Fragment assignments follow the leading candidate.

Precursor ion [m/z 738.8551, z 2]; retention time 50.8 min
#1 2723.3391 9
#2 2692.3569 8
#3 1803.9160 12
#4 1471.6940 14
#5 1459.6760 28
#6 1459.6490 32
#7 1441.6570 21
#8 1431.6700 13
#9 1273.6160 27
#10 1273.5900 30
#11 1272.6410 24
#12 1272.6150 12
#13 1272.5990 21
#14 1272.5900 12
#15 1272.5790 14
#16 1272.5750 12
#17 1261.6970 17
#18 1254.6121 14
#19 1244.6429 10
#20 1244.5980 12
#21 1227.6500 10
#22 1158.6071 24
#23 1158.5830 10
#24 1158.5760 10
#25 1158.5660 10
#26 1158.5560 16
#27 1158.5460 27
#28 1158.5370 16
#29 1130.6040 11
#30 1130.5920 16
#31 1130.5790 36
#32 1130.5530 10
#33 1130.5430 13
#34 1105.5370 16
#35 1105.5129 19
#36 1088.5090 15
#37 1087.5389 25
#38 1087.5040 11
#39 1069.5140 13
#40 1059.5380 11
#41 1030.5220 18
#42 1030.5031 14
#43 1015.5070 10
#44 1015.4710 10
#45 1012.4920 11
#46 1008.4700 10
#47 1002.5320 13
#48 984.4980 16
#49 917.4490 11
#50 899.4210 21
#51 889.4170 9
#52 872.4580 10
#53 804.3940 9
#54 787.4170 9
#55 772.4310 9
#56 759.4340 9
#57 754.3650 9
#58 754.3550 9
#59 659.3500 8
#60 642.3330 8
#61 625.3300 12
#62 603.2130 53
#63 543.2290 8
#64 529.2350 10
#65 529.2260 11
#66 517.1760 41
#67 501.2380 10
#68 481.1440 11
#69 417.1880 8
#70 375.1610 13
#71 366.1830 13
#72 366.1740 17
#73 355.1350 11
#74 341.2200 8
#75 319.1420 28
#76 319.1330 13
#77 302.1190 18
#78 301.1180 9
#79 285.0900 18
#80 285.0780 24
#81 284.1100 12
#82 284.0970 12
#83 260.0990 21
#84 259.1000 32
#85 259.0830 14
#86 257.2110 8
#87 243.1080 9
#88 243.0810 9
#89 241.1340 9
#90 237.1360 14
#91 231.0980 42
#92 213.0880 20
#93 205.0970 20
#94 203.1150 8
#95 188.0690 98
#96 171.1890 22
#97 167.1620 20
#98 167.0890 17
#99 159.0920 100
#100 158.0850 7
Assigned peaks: y1 (205.0970) | y2 (319.1420) | y8 (1008.4700) | y9 (1105.5370) | b5 (625.3300) | b6 (754.3650) | b7 (917.4490) | b8 (1030.5220) | b9 (1087.5389) | b10 (1158.5760) | b11 (1272.6150) | y2-NH3 (302.1190) | y9-NH3 (1088.5090) | b7-H2O (899.4210) | b8-H2O (1012.4920) | b9-H2O (1069.5140) | b11-H2O (1254.6121) | a2 (231.0980) | a9 (1059.5380) | a10 (1130.5790) | internal GAN (243.1080) | internal PREYL (659.3500) | imm W (159.0920)
Leading candidate: EELPREYLGANW
ID confidence: secure
PTMs: none | Precursor error: -6.0 ppm | Matched intensity: 27% | Bonds covered: 9 of 11 | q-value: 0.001 | Protein's organism: Homo sapiens | Precursor neutral mass: 1475.696 Da | Stretches of unproven order: E1-L3

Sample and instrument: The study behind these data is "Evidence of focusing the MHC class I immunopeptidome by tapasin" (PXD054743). The sample originates from Homo sapiens. Conditions of this sample: strain: LCL 721.220; material: B-lymphoblast cell line; genotype: HLA-B*44:02 with tapasin; extract: MHC class I immunoaffinity purified peptides, acid eluted; fraction: 3. Data were acquired on peptides that had not been treated with a protease. Instrument | TripleTOF 5600.